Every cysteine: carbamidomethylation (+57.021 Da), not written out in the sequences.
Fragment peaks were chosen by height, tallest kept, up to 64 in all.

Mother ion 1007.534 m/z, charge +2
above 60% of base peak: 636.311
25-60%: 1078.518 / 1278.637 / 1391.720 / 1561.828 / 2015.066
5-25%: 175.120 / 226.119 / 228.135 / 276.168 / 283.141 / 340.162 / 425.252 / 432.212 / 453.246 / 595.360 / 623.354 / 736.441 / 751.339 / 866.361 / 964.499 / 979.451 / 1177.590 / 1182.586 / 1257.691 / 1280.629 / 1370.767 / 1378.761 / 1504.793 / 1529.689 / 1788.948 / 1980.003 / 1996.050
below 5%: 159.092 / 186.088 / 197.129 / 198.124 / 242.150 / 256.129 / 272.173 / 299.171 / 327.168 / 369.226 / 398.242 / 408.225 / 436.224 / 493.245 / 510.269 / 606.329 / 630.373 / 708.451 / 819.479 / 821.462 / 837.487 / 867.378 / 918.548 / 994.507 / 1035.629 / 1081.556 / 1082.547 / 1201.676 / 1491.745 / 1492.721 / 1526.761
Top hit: PQGGIGLLTVVLDDPSGYGR 0.99
Mods: none | Molecular formula: C89H144N24O29 | Bonds covered: 14 of 19 | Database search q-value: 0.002 | From protein: Bifunctional protein GlmU (glmU, A0A157B245) | Protein positions: 122-141 | Protein's organism: Enterobacter cloacae | Observed mass: 2013.053 Da | Order not shown by the fragments: P1-Q2, P15-G19
Peaks accounted for: 636.31 y6; 1561.83 y15; 1278.64 y12; 1391.72 y13; 1078.52 y10; 1788.95 y18; 751.34 y7; 979.45 y9; 226.12 b2; 1177.59 y11; 623.35 b7; 453.25 b5; 340.16 b4; 595.36 a7; 425.25 a5; 175.12 y1; 283.14 b3; 1378.76 b14; 866.36 y8; 736.44 b8; 1504.79 y14; 228.14 internal GGI; 819.48 b9-18; 198.12 a2; 606.33 b7-17; 510.27 b6; 837.49 b9; 493.25 b6-17; 918.55 b10-18; 1035.63 b11; 186.09 internal QG; 436.22 b5-17

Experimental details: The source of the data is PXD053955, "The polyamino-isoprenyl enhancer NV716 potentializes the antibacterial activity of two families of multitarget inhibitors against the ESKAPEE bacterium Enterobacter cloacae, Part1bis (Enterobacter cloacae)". Material from Enterobacter cloacae was analysed. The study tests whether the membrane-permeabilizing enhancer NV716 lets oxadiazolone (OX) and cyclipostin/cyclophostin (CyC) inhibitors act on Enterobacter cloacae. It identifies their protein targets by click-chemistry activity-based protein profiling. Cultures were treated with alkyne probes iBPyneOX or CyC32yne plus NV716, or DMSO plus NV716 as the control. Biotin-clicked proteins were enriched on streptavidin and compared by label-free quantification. Experimental condition: strain: ATCC 23355; material: cell lysate; extract: streptavidin enrichment of click-labelled proteins. Protease used: trypsin. Source instrument: Q Exactive Plus. Where isotope peaks gave a fragment's charge, it was converted to its singly charged m/z.